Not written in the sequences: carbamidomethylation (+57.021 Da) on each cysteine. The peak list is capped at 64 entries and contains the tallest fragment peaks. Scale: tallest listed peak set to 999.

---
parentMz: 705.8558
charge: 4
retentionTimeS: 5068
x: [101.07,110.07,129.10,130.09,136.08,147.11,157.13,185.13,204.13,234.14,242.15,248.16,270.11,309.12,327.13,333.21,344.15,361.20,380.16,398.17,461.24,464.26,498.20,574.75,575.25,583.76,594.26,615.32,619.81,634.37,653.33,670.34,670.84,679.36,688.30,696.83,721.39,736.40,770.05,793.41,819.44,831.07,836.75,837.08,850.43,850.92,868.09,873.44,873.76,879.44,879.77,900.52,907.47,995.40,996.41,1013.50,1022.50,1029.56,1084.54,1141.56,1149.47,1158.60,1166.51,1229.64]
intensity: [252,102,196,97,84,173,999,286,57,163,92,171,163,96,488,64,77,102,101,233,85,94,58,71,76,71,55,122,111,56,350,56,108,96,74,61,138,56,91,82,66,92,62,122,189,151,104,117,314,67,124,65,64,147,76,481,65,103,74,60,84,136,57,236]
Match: ALQEAHQQTLDDLQAEED[-18.0106]KVNTLTK - possible; else ALQEAHQQTLDDLQAEEDKVNT[-18.0106]LTK - unlikely
Matched peaks for the leading candidate: a2 = 157.13; y18-17^2 = 1013.50; b2 = 185.13; imm(Q) = 101.07; y11 = 1229.64; y1-18 = 129.10; y1 = 147.11; y2 = 248.16; y15^2 = 850.92; y10 = 1158.60; y11^2 = 615.32; y22^3+i = 837.08; y12-17^2 = 670.84; y9 = 1029.56; imm(H) = 110.07; y1-17 = 130.09; y12^2 = 679.36; int LQ = 242.15; y20^3 = 770.05; y14^2 = 793.41; int LDD = 344.15; y8 = 900.52; y16^2 = 907.47; y22^3 = 836.75; y12-18^2 = 670.34

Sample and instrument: The biological material was derived from Mus musculus. Sample details: genotype: wild type; material: skeletal muscle; extract: integral membrane fraction (carbonate-extracted); time: adult. Protein digestion was performed with trypsin.